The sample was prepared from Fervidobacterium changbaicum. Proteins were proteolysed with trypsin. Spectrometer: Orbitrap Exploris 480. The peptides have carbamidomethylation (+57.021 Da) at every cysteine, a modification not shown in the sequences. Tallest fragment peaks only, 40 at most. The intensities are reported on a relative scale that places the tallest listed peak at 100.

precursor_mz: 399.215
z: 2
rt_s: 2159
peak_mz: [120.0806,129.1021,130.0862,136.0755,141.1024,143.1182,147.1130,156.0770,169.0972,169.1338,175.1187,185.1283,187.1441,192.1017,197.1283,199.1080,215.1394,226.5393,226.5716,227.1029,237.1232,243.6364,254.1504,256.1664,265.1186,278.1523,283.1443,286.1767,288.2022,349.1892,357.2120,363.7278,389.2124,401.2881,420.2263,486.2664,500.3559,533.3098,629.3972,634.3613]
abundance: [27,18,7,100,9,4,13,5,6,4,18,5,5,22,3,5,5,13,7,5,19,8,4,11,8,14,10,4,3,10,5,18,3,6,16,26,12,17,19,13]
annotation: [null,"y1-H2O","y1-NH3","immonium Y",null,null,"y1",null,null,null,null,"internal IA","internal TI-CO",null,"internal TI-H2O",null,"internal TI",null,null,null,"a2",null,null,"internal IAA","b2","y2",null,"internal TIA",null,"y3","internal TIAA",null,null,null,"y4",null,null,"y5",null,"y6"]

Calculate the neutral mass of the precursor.
The value is 796.415 Da, the product of (m/z − 1.00728) and 2.

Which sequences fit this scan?
YTIAAMK
Confidence: confident, 99%

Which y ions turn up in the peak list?
y1, y2, y3, y4, y5 and y6.

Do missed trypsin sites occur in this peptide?
It has none.